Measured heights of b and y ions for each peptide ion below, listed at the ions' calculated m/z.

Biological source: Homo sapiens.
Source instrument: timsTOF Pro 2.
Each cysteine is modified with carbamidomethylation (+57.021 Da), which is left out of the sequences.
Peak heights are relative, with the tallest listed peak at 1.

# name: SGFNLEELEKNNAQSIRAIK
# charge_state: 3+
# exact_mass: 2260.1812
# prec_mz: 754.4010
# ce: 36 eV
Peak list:
406.172;1.000 <b4>
871.973;0.686 <y15(2+)>
1059.071;0.605 <y18(2+)>
807.452;0.510 <y14(2+)>
890.425;0.494 <b8>
688.328;0.490 <b12(2+)>
686.389;0.487 <y12(2+)>
928.515;0.487 <y16(2+)>
787.876;0.464 <b14(2+)>
260.197;0.452 <y2>
557.820;0.448 <y10(2+)>
519.256;0.444 <b5>
621.867;0.425 <y11(2+)>
600.419;0.421 <y5>
1058.045;0.421 <b19(2+)>
985.537;0.414 <y17(2+)>
723.847;0.402 <b13(2+)>
831.392;0.368 <b15(2+)>
687.451;0.353 <y6>
777.341;0.333 <b7>
815.510;0.314 <y7>
886.547;0.299 <y8>
1446.686;0.276 <b13>
648.299;0.268 <b6>
631.307;0.253 <b11(2+)>
1000.590;0.199 <y9>
1242.728;0.169 <y11>
1371.770;0.153 <y12>
1114.633;0.134 <y10>
887.934;0.092 <b16(2+)>
408.259;0.046 <y7(2+)>
742.931;0.034 <y13(2+)>

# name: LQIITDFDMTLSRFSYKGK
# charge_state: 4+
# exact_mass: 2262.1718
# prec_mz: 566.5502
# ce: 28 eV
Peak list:
593.833;1.000 <y10(2+)>
684.393;0.719 <b6>
659.353;0.648 <y11(2+)>
355.234;0.645 <b3>
543.309;0.539 <y9(2+)>
729.393;0.520 <y6>
898.438;0.504 <y15(2+)>
954.980;0.500 <y16(2+)>
468.318;0.484 <b4>
569.366;0.457 <b5>
486.767;0.422 <y8(2+)>
847.914;0.375 <y14(2+)>
716.866;0.336 <y12(2+)>
946.488;0.281 <b8>
1317.698;0.273 <y11>
1077.529;0.238 <b9>
790.401;0.199 <y13(2+)>
831.461;0.184 <b7>
242.150;0.051 <b2>
291.666;0.035 <y5(2+)>

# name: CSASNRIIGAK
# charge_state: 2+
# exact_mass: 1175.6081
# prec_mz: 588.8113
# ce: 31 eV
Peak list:
218.150;1.000 <y2>
789.367;0.756 <b7>
1030.510;0.698 <b10>
388.255;0.683 <y4>
858.516;0.615 <y8>
275.171;0.600 <y3>
771.484;0.507 <y7>
676.283;0.449 <b6>
959.473;0.346 <b9>
902.451;0.332 <b8>
1016.585;0.327 <y10>
657.441;0.224 <y6>
929.553;0.219 <y9>

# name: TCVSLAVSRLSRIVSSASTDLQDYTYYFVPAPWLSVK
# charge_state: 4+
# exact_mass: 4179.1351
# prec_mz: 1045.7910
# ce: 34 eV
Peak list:
897.519;1.000 <y8>
1045.535;0.723 <y17(2+)>
449.263;0.509 <y8(2+)>
771.943;0.457 <b14(2+)>
1592.785;0.443 <b28(2+)>
1046.047;0.426 <b20(2+)>
1642.319;0.371 <b29(2+)>
735.395;0.354 <y12(2+)>
1437.719;0.306 <b26(2+)>
800.466;0.263 <y7>
1305.663;0.246 <b24(2+)>
996.588;0.231 <y9>
1232.607;0.191 <y21(2+)>
731.376;0.180 <b7>
632.377;0.163 <y5>
1102.589;0.157 <b21(2+)>
1469.783;0.151 <y12>
729.429;0.143 <y6>
1306.719;0.134 <y11>
498.797;0.097 <y9(2+)>
1143.656;0.063 <y10>

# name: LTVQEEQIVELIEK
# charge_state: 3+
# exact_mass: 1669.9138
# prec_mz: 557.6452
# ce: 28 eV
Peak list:
730.435;1.000 <y6>
700.351;0.695 <b6>
631.366;0.530 <y5>
843.519;0.492 <y7>
728.898;0.396 <y12(2+)>
571.309;0.377 <b5>
828.410;0.352 <b7>
389.239;0.321 <y3>
679.364;0.287 <y11(2+)>
442.266;0.265 <b4>
502.324;0.143 <y4>
941.494;0.072 <b8>
1100.620;0.062 <y9>

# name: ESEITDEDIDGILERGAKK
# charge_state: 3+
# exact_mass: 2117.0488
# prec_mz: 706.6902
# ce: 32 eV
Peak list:
779.907;1.000 <y14(2+)>
830.431;0.844 <y15(2+)>
951.494;0.779 <y17(2+)>
459.209;0.585 <b4>
995.010;0.418 <y18(2+)>
722.394;0.403 <y13(2+)>
543.817;0.399 <y10(2+)>
886.973;0.388 <y16(2+)>
657.872;0.380 <y12(2+)>
801.494;0.247 <y7>
346.124;0.209 <b3>
600.359;0.179 <y11(2+)>
971.600;0.110 <y9>
1086.627;0.072 <y10>

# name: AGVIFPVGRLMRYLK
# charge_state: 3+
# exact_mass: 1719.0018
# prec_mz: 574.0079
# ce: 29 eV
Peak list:
746.945;1.000 <y12(2+)>
690.403;0.993 <y11(2+)>
616.868;0.738 <y10(2+)>
796.479;0.161 <y13(2+)>
824.990;0.160 <y14(2+)>
228.134;0.136 <b3>
341.218;0.110 <b4>
1232.730;0.075 <y10>
585.340;0.062 <b6>
488.287;0.058 <b5>
787.455;0.052 <b14(2+)>
423.260;0.047 <y3>
568.342;0.044 <y9(2+)>
518.808;0.043 <y8(2+)>
684.408;0.039 <b7>
412.247;0.036 <y6(2+)>
490.297;0.032 <y7(2+)>

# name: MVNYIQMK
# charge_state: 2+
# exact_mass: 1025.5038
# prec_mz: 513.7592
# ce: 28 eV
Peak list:
796.402;1.000 <y6>
508.222;0.293 <b4>
406.212;0.257 <y3>
231.116;0.254 <b2>
345.159;0.249 <b3>
895.471;0.202 <y7>
880.406;0.196 <b7>
682.359;0.194 <y5>
519.296;0.147 <y4>
749.365;0.131 <b6>

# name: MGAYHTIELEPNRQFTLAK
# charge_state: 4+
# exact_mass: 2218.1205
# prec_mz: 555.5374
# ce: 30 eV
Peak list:
432.282;1.000 <y4>
820.896;0.906 <b14(2+)>
260.106;0.755 <b3>
830.457;0.705 <y14(2+)>
779.933;0.679 <y13(2+)>
980.518;0.673 <y16(2+)>
774.360;0.623 <b7>
331.234;0.616 <y3>
898.986;0.516 <y15(2+)>
658.870;0.484 <y11(2+)>
537.806;0.440 <y9(2+)>
1016.487;0.434 <b9>
579.350;0.428 <y5>
1074.605;0.428 <y9>
423.170;0.421 <b4>
661.276;0.346 <b6>
560.229;0.314 <b5>
602.328;0.245 <y10(2+)>
707.409;0.239 <y6>
723.391;0.132 <y12(2+)>

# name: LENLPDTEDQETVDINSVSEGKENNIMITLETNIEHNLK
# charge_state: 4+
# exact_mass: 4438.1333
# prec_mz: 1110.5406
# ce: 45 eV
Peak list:
357.177;1.000 <b3>
484.762;0.660 <y8(2+)>
783.388;0.506 <b7>
470.261;0.477 <b4>
1207.564;0.383 <b22(2+)>
1155.516;0.353 <b10>
1027.458;0.345 <b9>
948.996;0.336 <y16(2+)>
912.431;0.277 <b8>
1097.559;0.264 <y9>
1077.565;0.230 <y18(2+)>
567.314;0.085 <b5>
1668.899;0.038 <y14>

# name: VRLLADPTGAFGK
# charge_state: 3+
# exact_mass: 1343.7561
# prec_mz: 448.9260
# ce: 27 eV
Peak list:
256.177;1.000 <b2>
668.409;0.993 <b6>
792.389;0.941 <y8>
369.261;0.875 <b3>
351.203;0.801 <y3>
479.261;0.801 <y5>
482.345;0.691 <b4>
553.382;0.647 <b5>
765.462;0.559 <b7>
580.309;0.272 <y6>
677.362;0.147 <y7>

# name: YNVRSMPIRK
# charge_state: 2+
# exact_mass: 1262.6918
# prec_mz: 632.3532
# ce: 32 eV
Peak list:
751.356;1.000 <b6>
513.351;0.750 <y4>
303.214;0.661 <y2>
278.114;0.597 <b2>
961.492;0.541 <b8>
644.391;0.226 <y5>